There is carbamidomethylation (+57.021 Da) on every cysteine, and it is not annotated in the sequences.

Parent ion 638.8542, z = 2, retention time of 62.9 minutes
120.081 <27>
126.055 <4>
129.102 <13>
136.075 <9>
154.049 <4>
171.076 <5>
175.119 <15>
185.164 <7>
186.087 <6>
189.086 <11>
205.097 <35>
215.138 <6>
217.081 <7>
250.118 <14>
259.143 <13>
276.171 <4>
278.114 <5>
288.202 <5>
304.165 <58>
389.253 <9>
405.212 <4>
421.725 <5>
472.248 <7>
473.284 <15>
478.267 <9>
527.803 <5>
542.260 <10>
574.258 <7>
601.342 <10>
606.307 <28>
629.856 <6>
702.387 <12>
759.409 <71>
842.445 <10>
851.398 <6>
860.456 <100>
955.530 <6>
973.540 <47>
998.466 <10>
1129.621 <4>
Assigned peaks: 175.119 [y1 +R], 288.202 [y2 +I], 473.284 [y4 +GQ], 601.342 [y5 +Q], 702.387 [y6 +T], 759.409 [y7 +G], 860.456 [y8 +T], 973.540 [y9 +L], 1129.621 [y11 +GV], 205.097 [b2 +FG], 304.165 [b3 +V], 842.445 [y8-18], 421.725 [y8-18^2+], 955.530 [y9-18], 478.267 [y9-18^2+], 527.803 [y10-18^2+], 276.171 [a3], 186.087 [QG internal], 215.138 [LT internal], 120.081 [imm F]
What it could be: {"FGVLTGTQGQIR": 0.99}
Mods: none
Formula: C56H93N17O17
Precursor error: +0.2 ppm
Backbone bonds with an ion: 10 of 11
Source protein: Peroxidase (AXG93_2318s1390, A0A176VQ06)
Residues: 309-320
Protein's organism: Marchantia polymorpha
Precursor neutral mass: 1275.694 Da
Order not shown by the fragments: G9-Q10

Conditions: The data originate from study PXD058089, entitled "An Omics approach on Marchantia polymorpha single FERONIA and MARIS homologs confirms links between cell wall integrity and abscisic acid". Species sampled: Marchantia polymorpha. The sample: run type: fraction series; material: thallus with rhizoids; pooled conditions: Tak-1, Tak-2, Mpfer-1, Mpmri-1; extract: strong cation exchange fractionation; fraction: SCX fraction 7. Protease for the digest: trypsin. Fragmentation by HCD; spectra measured on Q Exactive Plus.